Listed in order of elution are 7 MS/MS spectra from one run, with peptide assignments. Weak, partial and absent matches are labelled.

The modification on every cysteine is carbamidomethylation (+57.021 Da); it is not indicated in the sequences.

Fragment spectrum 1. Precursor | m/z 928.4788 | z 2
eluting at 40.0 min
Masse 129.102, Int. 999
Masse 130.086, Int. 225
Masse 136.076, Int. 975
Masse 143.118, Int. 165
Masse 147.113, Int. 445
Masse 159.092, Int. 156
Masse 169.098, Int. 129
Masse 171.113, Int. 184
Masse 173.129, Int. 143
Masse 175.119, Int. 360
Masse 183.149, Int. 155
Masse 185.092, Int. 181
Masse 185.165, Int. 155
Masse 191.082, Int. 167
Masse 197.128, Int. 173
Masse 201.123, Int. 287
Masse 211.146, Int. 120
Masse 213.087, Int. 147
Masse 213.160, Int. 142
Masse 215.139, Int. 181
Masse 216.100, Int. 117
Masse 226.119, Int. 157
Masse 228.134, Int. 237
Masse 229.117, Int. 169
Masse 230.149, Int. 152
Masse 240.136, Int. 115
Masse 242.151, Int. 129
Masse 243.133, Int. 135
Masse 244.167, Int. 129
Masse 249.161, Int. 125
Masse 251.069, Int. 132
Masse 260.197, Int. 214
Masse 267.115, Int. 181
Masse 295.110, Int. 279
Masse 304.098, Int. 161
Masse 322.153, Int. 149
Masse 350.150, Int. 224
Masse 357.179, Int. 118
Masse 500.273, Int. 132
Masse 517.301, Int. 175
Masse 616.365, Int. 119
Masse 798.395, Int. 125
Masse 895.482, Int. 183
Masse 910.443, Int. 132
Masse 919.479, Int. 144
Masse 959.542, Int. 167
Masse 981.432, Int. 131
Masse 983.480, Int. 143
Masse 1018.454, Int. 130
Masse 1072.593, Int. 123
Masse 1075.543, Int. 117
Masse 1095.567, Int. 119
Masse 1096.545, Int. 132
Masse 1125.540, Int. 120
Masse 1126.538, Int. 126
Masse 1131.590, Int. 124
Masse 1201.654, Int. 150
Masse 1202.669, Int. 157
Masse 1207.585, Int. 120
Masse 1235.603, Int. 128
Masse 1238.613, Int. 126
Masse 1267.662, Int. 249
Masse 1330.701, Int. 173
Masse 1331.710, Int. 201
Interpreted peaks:
147.11 y1 +K
260.20 y2 +I
517.30 y4 +QE
616.37 y5 +V
959.54 y8 +ETL
1201.65 y10 +EI
1330.70 y11 +E
295.11 b2 +M[Oxidation]F
1238.61 b10
129.10 y1-H2O
130.09 y1-NH3
500.27 y4-NH3
267.12 a2
895.48 p-CH4SO++
1331.71 y11 M+1
Candidates, best first: {"M[Oxidation]FTKEEIETLVQEIK picked at isotope +2": 0.99}
Intensity explained: 31%
Cleavages seen: 8 of 14

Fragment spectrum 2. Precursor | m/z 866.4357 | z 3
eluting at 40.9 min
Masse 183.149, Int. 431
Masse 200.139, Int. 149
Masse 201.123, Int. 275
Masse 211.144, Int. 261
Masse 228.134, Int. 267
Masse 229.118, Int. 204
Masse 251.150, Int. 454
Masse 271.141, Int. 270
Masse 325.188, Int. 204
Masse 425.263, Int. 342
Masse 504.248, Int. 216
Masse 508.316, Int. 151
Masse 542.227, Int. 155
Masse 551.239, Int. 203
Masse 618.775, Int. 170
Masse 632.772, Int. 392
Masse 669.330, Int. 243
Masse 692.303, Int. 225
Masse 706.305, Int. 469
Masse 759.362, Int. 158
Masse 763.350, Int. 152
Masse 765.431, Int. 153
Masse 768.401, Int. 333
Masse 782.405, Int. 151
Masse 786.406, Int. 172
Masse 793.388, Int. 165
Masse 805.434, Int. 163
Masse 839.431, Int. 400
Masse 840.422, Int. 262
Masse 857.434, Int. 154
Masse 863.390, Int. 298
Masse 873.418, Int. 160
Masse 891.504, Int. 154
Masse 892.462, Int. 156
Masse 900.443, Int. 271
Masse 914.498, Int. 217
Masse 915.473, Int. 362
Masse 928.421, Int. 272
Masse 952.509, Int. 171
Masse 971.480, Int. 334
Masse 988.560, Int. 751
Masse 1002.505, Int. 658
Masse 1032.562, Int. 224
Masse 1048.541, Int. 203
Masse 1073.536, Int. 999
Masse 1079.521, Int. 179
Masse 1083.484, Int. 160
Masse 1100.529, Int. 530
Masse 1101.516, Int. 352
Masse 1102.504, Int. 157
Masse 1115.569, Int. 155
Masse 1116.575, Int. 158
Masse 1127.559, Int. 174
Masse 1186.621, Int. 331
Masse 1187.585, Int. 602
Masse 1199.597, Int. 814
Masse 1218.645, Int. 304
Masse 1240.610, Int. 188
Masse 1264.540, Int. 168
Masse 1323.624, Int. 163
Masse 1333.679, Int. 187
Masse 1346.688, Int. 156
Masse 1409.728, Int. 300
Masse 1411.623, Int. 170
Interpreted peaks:
508.32 y4
786.41 y6 +YD
900.44 y7 +N
971.48 y8 +A
1100.53 y9 +E
1199.60 y10 +V
1409.73 y12 +PI
863.39 b9
1073.54 b11 +PI
1187.59 b12 +N
768.40 y6-H2O
1083.48 y9-NH3
840.42 b17-NH3++
325.19 internal-PIN
Candidates, best first: {"GEKPSGSYGPINPIVEANYDFLTK picked at isotope +1": 0.90}
Intensity explained: 30%
Cleavages seen: 9 of 23

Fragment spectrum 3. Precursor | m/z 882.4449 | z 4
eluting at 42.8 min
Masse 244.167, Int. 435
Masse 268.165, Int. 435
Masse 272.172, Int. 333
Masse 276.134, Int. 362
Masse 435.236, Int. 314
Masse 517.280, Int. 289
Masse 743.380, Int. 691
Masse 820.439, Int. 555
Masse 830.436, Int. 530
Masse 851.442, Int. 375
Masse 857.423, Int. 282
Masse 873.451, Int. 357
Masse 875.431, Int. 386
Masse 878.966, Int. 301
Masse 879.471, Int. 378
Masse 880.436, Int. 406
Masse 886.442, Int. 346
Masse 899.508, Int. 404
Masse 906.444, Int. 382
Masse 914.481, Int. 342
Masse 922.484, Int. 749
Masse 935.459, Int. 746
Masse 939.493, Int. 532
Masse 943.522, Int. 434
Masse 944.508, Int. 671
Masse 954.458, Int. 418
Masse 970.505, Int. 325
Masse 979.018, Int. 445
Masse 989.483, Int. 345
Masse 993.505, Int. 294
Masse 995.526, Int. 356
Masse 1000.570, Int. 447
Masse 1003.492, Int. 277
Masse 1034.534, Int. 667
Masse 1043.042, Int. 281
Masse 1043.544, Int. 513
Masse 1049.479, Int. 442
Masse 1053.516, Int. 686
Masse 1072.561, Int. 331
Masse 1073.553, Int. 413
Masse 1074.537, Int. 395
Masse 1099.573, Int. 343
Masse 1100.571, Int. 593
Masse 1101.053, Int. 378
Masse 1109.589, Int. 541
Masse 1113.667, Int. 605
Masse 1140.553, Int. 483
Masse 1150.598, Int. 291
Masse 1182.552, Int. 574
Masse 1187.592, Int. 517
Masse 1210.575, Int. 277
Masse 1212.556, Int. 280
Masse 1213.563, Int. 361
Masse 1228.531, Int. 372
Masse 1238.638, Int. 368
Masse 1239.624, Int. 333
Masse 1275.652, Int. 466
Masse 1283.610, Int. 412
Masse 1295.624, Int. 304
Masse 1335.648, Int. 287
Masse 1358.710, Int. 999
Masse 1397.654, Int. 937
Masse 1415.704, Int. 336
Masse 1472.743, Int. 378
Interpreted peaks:
272.17 y2 +PR
435.24 y3 +Y
820.44 y7
935.46 y8 +D
1034.53 y9 +V
1358.71 y12 +PQV
922.48 y16++
979.02 y17++ +I
1100.57 y19++ +DQ
276.13 b3 +GFA
1228.53 b12
517.28 y4-NH3
857.42 y15-NH3++
970.51 y17-NH3++
Candidates, best first: {"GFAFVSM[Oxidation]SDQAAVDQILEDKPQVVDGQTVYPR": 0.90}
Intensity explained: 25%
Cleavages seen: 11 of 31

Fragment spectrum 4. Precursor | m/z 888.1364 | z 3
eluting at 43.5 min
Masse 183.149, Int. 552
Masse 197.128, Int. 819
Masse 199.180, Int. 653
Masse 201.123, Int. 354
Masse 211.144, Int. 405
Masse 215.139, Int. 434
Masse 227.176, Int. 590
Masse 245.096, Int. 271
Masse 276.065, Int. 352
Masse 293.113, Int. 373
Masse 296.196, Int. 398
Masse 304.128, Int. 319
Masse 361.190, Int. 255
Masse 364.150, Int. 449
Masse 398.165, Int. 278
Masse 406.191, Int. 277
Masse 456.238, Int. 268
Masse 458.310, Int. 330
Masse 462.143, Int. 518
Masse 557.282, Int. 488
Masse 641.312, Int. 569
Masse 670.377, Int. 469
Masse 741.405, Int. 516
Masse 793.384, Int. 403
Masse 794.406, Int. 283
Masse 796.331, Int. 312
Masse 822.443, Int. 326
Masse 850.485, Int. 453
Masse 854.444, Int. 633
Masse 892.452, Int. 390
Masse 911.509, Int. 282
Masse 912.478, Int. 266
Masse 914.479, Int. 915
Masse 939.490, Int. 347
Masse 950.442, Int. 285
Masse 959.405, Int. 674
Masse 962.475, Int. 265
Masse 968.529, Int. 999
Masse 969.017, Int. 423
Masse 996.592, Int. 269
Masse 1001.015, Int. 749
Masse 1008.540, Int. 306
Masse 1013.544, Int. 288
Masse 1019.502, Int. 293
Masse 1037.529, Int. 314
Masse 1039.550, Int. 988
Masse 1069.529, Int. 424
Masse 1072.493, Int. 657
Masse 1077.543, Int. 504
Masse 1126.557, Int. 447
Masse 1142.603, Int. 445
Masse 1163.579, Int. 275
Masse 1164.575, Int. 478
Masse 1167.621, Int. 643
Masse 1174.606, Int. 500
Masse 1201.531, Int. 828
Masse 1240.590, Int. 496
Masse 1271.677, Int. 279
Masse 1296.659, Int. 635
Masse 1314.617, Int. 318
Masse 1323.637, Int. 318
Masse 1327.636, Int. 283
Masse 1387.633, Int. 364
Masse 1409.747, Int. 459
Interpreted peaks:
458.31 y4
914.48 y8
1077.54 y9 +Y
854.44 y14++
1069.53 y18++
1174.61 y20++ +PL
215.14 b2 +IT
850.49 y8-CH4SO
1013.54 y9-CH4SO
822.44 y14-CH4SO++
1037.53 y18-CH4SO++
1142.60 y20-CH4SO++
197.13 b2-H2O
296.20 b3-H2O
Candidates, best first: {"ITVPLTDVDPYELKYPM[Oxidation]PDGLLR picked at isotope +1": 0.85}
Intensity explained: 24%
Cleavages seen: 7 of 22

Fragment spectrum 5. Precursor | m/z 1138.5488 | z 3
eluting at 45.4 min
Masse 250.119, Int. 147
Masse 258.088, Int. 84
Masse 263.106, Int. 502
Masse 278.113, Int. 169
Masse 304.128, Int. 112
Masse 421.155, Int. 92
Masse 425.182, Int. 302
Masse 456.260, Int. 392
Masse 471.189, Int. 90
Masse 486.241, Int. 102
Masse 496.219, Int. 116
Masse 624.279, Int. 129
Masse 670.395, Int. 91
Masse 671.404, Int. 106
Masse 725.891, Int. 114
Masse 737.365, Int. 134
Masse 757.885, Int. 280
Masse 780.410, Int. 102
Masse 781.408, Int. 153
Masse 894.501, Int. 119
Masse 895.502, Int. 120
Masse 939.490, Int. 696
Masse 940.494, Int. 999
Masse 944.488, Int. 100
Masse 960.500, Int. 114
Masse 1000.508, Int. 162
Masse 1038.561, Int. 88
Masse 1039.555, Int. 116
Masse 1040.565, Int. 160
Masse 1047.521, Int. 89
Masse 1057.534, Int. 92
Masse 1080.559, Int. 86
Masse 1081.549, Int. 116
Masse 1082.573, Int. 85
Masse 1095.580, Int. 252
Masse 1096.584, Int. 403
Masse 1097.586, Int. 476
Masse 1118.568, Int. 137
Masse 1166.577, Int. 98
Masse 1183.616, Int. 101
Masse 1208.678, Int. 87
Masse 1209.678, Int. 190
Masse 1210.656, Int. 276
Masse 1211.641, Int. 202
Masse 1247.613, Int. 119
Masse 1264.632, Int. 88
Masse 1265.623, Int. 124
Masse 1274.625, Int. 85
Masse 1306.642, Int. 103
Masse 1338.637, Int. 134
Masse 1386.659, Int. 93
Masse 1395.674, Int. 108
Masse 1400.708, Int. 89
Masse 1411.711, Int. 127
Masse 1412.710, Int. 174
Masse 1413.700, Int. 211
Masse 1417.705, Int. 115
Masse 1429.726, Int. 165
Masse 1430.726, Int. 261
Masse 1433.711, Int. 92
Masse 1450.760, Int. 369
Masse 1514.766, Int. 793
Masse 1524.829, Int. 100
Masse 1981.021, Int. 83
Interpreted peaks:
960.50 y8
1047.52 y9 +S
1118.57 y10 +A
1247.61 y11 +E
1417.71 y13 +GI
1514.77 y14 +P
757.89 y14++
1000.51 y19++
1057.53 y20++ +N
1166.58 y22++ +AF
1338.64 y25++ +EQS
278.11 b2 +NY
425.18 b3 +F
496.22 b4 +A
624.28 b5 +Q
737.37 b6 +I
456.26 y4-NH3
1183.62 y11-CH4SO
1400.71 y13-NH3
1450.76 y14-CH4SO
725.89 y14-CH4SO++
1265.62 y24-NH3++
1306.64 y25-CH4SO++
1386.66 y26-NH3++
250.12 a2
486.24 internal-PASMV
Candidates, best first: {"NYFAQIEQSAFNPASMVPGIEASPDKM[Oxidation]LQGR picked at isotope +1": 0.85}
Intensity explained: 38%
Cleavages seen: 14 of 30

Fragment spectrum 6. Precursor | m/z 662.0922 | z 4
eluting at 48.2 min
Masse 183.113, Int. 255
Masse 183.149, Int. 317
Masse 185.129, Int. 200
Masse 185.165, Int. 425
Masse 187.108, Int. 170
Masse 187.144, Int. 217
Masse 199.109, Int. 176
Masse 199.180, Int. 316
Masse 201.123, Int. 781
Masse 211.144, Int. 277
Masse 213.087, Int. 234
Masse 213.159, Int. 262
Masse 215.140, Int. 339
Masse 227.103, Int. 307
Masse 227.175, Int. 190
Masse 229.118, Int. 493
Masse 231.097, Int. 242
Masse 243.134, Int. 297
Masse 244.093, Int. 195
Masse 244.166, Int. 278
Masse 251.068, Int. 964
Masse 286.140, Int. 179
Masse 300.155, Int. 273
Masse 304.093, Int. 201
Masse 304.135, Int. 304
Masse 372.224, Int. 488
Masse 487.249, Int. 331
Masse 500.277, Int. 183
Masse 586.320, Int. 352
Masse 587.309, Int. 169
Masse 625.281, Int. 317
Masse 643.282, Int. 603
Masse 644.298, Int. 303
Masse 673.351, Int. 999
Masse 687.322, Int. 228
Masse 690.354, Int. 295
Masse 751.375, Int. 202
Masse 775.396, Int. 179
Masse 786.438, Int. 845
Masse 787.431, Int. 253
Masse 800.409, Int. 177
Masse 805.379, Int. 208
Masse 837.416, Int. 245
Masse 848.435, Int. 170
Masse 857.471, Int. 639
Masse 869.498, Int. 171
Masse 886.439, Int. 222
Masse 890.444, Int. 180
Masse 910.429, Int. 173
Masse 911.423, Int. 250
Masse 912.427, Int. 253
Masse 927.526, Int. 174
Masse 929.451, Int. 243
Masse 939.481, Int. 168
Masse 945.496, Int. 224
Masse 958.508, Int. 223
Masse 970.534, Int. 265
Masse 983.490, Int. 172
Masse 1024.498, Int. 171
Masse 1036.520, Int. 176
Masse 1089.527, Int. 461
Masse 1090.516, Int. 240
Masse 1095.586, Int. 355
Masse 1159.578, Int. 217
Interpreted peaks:
372.22 y4
487.25 y5 +D
586.32 y6 +V
673.35 y7 +S
786.44 y8 +L
857.47 y9 +A
286.14 b3 +VGE
805.38 b8
1089.53 b11 +VNA
201.12 y2-NH3
886.44 b9-H2O
Candidates, best first: {"VGEAAEFTVNALEAGSGALALSVDGPAK picked at isotope +1": 0.90}
Intensity explained: 28%
Cleavages seen: 9 of 27

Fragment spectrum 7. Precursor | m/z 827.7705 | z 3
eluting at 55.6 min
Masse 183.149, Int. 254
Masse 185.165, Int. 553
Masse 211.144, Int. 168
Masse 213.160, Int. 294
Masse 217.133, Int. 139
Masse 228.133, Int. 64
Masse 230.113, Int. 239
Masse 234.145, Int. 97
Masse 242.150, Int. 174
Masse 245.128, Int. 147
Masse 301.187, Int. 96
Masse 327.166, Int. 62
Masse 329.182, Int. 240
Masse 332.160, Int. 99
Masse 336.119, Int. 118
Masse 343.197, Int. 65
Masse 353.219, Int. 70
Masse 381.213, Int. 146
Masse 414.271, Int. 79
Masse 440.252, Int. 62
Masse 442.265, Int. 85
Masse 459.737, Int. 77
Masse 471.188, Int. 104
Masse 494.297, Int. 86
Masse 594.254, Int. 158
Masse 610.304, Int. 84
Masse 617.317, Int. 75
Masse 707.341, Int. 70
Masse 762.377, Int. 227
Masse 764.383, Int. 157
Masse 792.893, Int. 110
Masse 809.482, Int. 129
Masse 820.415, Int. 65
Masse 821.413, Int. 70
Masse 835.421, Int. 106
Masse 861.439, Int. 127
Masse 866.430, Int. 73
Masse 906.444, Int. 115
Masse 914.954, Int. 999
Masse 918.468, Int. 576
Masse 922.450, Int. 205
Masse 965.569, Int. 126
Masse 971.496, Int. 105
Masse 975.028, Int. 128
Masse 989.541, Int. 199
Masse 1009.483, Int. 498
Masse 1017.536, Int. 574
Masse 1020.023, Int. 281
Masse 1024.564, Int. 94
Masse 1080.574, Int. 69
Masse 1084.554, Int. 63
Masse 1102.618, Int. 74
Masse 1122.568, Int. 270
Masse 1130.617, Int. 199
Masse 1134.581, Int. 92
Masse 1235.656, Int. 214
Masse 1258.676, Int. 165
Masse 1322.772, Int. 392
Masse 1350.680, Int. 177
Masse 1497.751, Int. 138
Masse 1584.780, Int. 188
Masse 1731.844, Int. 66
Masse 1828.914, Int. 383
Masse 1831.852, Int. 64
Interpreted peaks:
1009.48 b9
1122.57 b10 +L
1235.66 b11 +L
861.44 b15++
835.42 y14-NH3++
821.41 p-NH3+++
Candidates, best first: {"TTSSLFRDTLLTFTHVQLENR picked at isotope +2": 0.35}

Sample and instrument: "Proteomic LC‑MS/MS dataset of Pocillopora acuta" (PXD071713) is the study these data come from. The sample material stems from Pocillopora acuta. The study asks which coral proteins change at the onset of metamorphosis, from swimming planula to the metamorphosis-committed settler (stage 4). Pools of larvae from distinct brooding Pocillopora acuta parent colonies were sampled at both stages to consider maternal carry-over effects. Pools of 10 larvae extracted with TFA and neutralised with Tris, reduced (TCEP), alkylated (chloroacetamide), trypsin-digested and C18-desalted. NanoLC on CSH C18 with a 45 min gradient, Q Exactive HF, positive ESI, Top20 DDA. Experimental condition: material: whole larvae (pool of 10); time: stage 4 settler. Peptides were generated by digestion with trypsin. How were the spectra acquired? On Q Exactive HF, using HCD.